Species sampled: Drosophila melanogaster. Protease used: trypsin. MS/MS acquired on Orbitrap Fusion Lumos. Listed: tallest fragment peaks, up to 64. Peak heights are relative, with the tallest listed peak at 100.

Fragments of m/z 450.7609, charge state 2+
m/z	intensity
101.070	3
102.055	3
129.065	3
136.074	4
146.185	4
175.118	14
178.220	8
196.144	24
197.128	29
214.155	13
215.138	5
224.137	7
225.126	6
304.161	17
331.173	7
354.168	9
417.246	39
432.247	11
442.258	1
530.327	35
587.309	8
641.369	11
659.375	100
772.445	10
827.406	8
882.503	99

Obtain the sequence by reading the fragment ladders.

Precursor record: m/z 450.7609 | charge 2+ | neutral mass 899.507 Da.

y series, C-terminal residue first, counted from water plus a proton (19.018):
y1 175.118: +156.100 = R
y2 304.161: +129.043 = E
y3 417.246: +113.085 = L/I
y4 530.327: +113.081 = L/I
y5 659.375: +129.048 = E
y6 772.445: +113.070 = L/I
Intact peptide (MH+) less the final y ion: 128.07 = Q

Spectrum assigned to QIELLER (calc. 899.508 Da). Note that the steps do not separate L from I.

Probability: 99%
Peak labels: 659.375: y5+, 417.246: y3+, 530.327: y4+, 304.161: y2+, 175.118: y1+, 214.155: a2+, 641.369: y5-H2O+, 772.445: y6+, 354.168: b3-NH3+, 224.137: b2-H2O+, 225.126: b2-NH3+, 102.055: E immonium, 101.070: a1+